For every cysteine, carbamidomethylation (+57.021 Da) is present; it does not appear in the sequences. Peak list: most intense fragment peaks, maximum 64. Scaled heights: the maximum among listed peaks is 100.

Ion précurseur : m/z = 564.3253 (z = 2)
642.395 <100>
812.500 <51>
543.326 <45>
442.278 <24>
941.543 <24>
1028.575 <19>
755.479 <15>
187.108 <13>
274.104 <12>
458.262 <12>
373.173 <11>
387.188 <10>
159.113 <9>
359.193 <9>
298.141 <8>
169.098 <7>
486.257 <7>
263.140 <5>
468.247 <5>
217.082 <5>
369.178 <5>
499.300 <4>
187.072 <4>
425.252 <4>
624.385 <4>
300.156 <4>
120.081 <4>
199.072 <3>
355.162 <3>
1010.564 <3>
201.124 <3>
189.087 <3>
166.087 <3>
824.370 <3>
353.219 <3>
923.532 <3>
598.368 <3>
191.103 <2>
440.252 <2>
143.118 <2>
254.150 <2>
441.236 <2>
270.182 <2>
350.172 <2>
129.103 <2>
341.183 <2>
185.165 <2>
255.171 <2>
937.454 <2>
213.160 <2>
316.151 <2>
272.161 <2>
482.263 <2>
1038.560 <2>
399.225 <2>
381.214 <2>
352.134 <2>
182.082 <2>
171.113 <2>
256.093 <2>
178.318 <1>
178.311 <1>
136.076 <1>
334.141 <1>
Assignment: VSEGIVTPRGL
Confidence in the match: almost certain
Other contenders: none in contention
Molecular formula: C49H86N14O16
Calculated mass: 1126.6346 Da
Precursor error: +1.3 ppm
Share of listed intensity explained: 85%
Bond coverage: 7 of 10
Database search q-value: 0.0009
From protein: Low-density lipoprotein receptor-related protein 2 (LRP2, P98164)
Protein positions: 2229-2239
Measured neutral mass: 1126.636 Da
Peak assignments: 159.113: a2, 169.098: b2-H2O, 171.113: y2-H2O, 185.165: internal IV-CO, 187.072: internal EG, 187.108: b2, 189.087: internal SE-CO, 199.072: internal SE-H2O, 201.124: internal VT, 213.160: internal IV, 217.082: internal SE, 256.093: internal SEG-H2O, 270.182: internal GIV, 274.104: internal SEG, 298.141: b3-H2O, 300.156: internal EGI, 316.151: b3, 355.162: b4-H2O, 373.173: b4, 387.188: internal SEGI, 399.225: internal EGIV, 425.252: y4-NH3, 442.278: y4, 458.262: a5, 468.247: b5-H2O, 486.257: b5, 543.326: y5, 624.385: y6-H2O, 642.395: y6, 755.479: y7, 812.500: y8, 923.532: y9-H2O, 941.543: y9, 1010.564: y10-H2O, 1028.575: y10

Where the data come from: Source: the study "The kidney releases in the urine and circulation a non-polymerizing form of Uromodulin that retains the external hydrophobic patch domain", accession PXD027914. The sample was obtained from Homo sapiens. Experimental condition: method: Orbitrap Fusion Lumos, chymotrypsin digest, EThcD. Digestion protease: chymotrypsin. Fragmentation by HCD.